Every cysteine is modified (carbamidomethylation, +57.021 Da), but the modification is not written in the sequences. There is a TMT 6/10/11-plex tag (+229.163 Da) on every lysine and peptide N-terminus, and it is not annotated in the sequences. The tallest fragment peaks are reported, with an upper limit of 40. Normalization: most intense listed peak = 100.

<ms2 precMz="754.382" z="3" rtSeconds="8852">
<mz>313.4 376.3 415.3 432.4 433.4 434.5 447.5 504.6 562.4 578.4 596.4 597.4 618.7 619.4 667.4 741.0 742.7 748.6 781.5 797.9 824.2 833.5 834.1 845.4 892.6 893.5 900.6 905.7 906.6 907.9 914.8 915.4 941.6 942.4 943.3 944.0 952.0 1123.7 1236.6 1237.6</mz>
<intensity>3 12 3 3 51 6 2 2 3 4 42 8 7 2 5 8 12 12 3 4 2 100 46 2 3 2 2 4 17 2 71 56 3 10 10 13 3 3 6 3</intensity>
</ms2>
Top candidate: LEMLEDYIDENAYGK
ID confidence: 0.99
Other contenders: n/a
Molecular formula: C95[13C]8H159N19[15N]2O33S | Intensity explained: 67% | Backbone bonds with an ion: 8 of 14 | Observed mass: 2260.124 Da
Peak assignments: y1 (376.3); y2-H2O (415.3); y2 (433.4); y2 13C (434.5); b7^2 (562.4); y3-H2O (578.4); y3 (596.4); y3 13C (597.4); y4 (667.4); b10^2 (741.0); prec-H2O^3 (748.6); y5 (781.5); b11^2 (797.9); b12^2 (833.5); b5 (845.4); y6-H2O (892.6); b13^2 (914.8); b6-H2O (942.4); b14^2 (943.3); b7 (1123.7); b8 (1236.6); b8 13C (1237.6)

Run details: Species of origin: Sparus aurata. The enzyme used for digestion was trypsin. The experiment used CID for fragmentation. Fragment m/z values are accurate only to about 0.5.